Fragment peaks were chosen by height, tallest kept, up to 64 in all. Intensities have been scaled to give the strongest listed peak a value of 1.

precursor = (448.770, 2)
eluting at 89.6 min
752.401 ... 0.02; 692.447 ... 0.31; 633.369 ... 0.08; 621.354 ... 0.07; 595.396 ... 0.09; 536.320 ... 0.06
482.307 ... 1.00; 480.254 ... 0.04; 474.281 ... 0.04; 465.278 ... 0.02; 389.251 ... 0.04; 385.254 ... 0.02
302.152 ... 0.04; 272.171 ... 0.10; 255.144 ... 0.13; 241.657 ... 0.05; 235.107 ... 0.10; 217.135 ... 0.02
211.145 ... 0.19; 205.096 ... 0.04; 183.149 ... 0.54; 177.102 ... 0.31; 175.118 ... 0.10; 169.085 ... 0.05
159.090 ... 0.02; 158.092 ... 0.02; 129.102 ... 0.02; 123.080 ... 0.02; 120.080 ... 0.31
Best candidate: GFPLPLPR
Confidence: very high
Molecular formula: C44H69N11O9 | Bond coverage: 6 of 7 | Protein: Lipopolysaccharide-binding protein (Lbp, Q63313) | Position in protein: 447-454 | Protein's organism: Rattus norvegicus | Observed mass: 895.525 Da
Peak annotations:
y4: 482.31
PL-CO internal: 183.15
F immonium: 120.08
a2: 177.10
y6: 692.45
PL internal: 211.15
y2-NH3: 255.14
y2: 272.17
y1: 175.12
y5: 595.40
y4++: 241.66
b2: 205.10
b3: 302.15
y4-NH3: 465.28
y1-NH3: 158.09
y3: 385.25

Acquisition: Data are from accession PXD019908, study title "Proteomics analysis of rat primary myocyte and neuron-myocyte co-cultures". The sample comes from Rattus norvegicus. Protease: trypsin. Source instrument: Q Exactive.